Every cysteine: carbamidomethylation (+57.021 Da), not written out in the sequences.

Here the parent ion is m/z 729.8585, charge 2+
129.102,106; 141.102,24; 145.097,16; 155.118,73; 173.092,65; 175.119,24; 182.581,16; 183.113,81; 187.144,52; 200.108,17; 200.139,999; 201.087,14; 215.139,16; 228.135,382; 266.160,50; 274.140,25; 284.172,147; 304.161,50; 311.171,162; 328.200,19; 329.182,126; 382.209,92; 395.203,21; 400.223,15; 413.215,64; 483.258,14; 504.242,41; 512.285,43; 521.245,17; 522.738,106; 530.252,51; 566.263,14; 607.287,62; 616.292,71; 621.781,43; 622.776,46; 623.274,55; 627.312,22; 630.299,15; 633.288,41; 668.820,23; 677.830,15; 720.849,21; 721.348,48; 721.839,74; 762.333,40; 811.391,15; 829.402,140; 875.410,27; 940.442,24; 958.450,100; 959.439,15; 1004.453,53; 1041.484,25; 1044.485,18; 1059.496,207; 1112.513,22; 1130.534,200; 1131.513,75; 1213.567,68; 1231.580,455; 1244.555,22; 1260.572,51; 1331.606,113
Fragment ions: 284.172: y_2, 413.215: y_3, 512.285: y_4, 627.312: y_5, 829.402: y_7, 958.450: y_8, 1059.496: y_9, 530.252: y_9²⁺, 1130.534: y_10, 1231.580: y_11, 616.292: y_11²⁺, 228.135: b_2, 329.182: b_3, 400.223: b_4, 129.102: y_1-H2O, 266.160: y_2-H2O, 395.203: y_3-H2O, 811.391: y_7-H2O, 940.442: y_8-H2O, 1041.484: y_9-H2O, 521.245: y_9-H2O²⁺, 1112.513: y_10-H2O, 1213.567: y_11-H2O, 607.287: y_11-H2O²⁺, 311.171: b_3-H2O, 382.209: b_4-H2O, 483.258: b_5-H2O, 200.139: a_2, 720.849: precursor-H2O²⁺, 721.348: precursor-NH3²⁺, 145.097: int TA-CO, 173.092: int TA, 187.144: int IT-CO, 215.139: int IT, 274.140: int TAT
Proposed peptide: NITATETTDVEHK (near certain, 99%)
PTMs: none; Explained intensity: 77%; Backbone bonds with an ion: 9 of 12; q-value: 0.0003; Measured neutral mass: 1457.702 Da

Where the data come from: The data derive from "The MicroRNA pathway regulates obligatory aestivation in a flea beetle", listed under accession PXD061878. The biological source of the sample is Psylliodes chrysocephalus. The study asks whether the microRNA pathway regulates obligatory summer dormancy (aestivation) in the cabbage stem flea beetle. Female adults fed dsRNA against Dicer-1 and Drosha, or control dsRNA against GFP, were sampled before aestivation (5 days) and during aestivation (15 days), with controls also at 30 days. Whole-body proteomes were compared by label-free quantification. Sample details: material: whole body, adult females (pool of 4). Digestion protease: trypsin. These are HCD spectra acquired on Q Exactive.